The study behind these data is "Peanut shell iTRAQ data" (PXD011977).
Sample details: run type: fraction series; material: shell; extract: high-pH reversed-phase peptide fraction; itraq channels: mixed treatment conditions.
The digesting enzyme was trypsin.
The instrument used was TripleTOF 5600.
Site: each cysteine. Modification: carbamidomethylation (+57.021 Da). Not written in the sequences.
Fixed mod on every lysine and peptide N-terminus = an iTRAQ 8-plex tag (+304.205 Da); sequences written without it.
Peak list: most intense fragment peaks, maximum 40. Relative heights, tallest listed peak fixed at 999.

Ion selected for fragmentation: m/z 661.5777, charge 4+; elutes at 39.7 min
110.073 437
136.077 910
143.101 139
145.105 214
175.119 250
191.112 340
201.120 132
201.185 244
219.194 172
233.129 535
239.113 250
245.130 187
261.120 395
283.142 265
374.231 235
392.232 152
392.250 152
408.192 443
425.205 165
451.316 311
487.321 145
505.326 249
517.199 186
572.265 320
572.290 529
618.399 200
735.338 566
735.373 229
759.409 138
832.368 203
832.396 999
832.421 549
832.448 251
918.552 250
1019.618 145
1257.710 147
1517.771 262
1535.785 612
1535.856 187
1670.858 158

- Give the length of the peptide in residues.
  Number of residues: 19.

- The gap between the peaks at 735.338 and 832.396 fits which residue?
  The gap equals 97.058 and corresponds to proline (P), which has a residue mass of 97.053.

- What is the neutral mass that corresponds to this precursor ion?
  The calculation (m/z − 1.00728) × 4 returns 2642.282 Da.

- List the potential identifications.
  SLLTAQTHTYDYLPYFYSR
P(correct): 0.99

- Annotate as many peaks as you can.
  y_6+	832.40
immonium Y	136.08
b_11+	1535.79
y_5+	735.34
y_4+	572.29
y_3-NH3+	408.19
immonium H	110.07
b_11-H2O+	1517.77
internal-TH	239.11
y_1+	175.12
b_6+	918.55
b_2+	505.33
b_1+	392.25
b_9+	1257.71
b_2-H2O+	487.32
b_7+	1019.62
b_11-H2O++	759.41

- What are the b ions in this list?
  b1, b2, b6, b7, b9 and b11.

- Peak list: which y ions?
  y1, y4, y5 and y6.

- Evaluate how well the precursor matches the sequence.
  The theoretical value, m/z 661.5904, yields a relative error of -19.1 ppm.

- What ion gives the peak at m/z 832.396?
  m/z 832.396: y_6+, the last 6 residues (PYFYSR), charge 1+.